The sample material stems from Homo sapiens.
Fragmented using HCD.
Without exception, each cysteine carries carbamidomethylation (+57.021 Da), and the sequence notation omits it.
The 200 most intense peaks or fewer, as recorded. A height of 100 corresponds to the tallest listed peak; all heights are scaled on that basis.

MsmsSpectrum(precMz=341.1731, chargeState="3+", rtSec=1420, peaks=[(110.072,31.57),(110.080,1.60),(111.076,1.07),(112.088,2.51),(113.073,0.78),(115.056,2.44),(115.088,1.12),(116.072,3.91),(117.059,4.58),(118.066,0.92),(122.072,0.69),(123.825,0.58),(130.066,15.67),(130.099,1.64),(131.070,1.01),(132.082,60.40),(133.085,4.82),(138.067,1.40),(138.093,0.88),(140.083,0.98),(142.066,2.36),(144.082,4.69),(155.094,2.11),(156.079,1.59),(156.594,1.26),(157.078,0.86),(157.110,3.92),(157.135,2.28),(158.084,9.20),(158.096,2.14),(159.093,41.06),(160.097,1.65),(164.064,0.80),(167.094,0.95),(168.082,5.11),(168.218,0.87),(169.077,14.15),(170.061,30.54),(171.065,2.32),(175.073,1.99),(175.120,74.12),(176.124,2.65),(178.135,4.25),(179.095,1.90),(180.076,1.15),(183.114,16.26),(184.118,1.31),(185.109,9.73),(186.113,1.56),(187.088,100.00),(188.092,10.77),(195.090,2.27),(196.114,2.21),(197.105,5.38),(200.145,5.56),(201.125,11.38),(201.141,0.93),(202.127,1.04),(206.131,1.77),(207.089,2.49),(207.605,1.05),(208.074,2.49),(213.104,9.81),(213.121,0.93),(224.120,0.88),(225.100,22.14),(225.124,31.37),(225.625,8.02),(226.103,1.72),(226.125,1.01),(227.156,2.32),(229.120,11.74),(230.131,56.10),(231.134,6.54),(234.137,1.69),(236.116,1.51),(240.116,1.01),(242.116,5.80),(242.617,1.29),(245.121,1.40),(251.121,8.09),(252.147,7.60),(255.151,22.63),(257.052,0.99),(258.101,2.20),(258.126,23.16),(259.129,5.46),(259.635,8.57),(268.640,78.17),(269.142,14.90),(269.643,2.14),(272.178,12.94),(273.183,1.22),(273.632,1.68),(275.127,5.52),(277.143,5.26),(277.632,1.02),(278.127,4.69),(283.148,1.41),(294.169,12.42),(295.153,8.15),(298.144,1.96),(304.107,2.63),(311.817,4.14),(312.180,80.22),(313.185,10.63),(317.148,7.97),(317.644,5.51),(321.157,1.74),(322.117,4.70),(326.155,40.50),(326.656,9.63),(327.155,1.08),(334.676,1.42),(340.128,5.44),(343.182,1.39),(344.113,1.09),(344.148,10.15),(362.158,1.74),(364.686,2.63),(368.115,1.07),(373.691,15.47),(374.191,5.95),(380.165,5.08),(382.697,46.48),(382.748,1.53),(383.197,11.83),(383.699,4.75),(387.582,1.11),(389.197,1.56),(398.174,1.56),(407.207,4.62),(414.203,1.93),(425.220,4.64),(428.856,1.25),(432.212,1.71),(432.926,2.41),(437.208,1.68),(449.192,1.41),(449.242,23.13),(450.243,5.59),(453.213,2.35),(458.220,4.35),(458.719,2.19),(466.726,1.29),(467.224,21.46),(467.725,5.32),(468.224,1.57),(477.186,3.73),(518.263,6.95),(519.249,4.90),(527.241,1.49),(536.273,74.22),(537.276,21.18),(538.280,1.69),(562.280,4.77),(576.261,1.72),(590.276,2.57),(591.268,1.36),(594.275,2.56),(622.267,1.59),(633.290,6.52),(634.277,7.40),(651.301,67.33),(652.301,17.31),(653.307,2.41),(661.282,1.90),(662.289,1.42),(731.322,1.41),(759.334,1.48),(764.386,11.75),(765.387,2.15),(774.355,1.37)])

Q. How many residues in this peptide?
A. Residue count: 8.

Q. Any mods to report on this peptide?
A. Negative.

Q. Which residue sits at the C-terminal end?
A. Arginine, written R.

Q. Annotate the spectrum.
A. [(175.120, "y1"), (312.180, "y2"), (156.594, "y2²⁺"), (449.242, "y3"), (225.124, "y3²⁺"), (536.273, "y4"), (268.640, "y4²⁺"), (651.301, "y5"), (326.155, "y5²⁺"), (764.386, "y6"), (382.697, "y6²⁺"), (258.126, "b2"), (157.110, "y1-H2O"), (158.096, "y1-NH3"), (294.169, "y2-H2O"), (295.153, "y2-NH3"), (432.212, "y3-NH3"), (518.263, "y4-H2O"), (519.249, "y4-NH3"), (259.635, "y4-H2O²⁺"), (633.290, "y5-H2O"), (634.277, "y5-NH3"), (317.148, "y5-H2O²⁺"), (317.644, "y5-NH3²⁺"), (373.691, "y6-H2O²⁺"), (467.224, "y7-NH3²⁺"), (240.116, "b2-H2O"), (230.131, "a2"), (197.105, "int SH-CO"), (201.125, "int LD-CO"), (207.089, "int SH-H2O"), (225.100, "int SH"), (229.120, "int LD"), (275.127, "int HH"), (322.117, "int DSH-H2O"), (340.128, "int DSH"), (344.148, "int SHH-H2O"), (362.158, "int SHH"), (453.213, "int LDSH"), (477.186, "int DSHH"), (110.072, "immonium H"), (112.088, "immonium R-NH3"), (159.093, "immonium W"), (111.076, "immonium H M+1"), (160.097, "immonium W M+1"), (176.124, "y1 M+1"), (202.127, "int LD-CO M+1"), (225.625, "y3²⁺ M+1"), (226.103, "int SH M+1"), (226.125, "y3²⁺ M+2"), (231.134, "a2 M+1"), (259.129, "b2 M+1"), (269.142, "y4²⁺ M+1"), (269.643, "y4²⁺ M+2"), (313.185, "y2 M+1"), (326.656, "y5²⁺ M+1"), (327.155, "y5²⁺ M+2"), (374.191, "y6-H2O²⁺ M+1"), (383.197, "y6²⁺ M+1"), (383.699, "y6²⁺ M+2"), (450.243, "y3 M+1"), (467.725, "y7-NH3²⁺ M+1"), (468.224, "y7-NH3²⁺ M+2"), (537.276, "y4 M+1"), (538.280, "y4 M+2"), (652.301, "y5 M+1"), (653.307, "y5 M+2"), (765.387, "y6 M+1")]

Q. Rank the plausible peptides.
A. AWLDSHHR (99%)

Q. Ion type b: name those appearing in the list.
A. b2.

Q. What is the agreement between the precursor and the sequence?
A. Theoretical m/z 341.1703; mass error +8.3 ppm.

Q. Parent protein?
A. 3-hydroxyanthranilate 3,4-dioxygenase (HAAO, P46952), residues 185 to 192.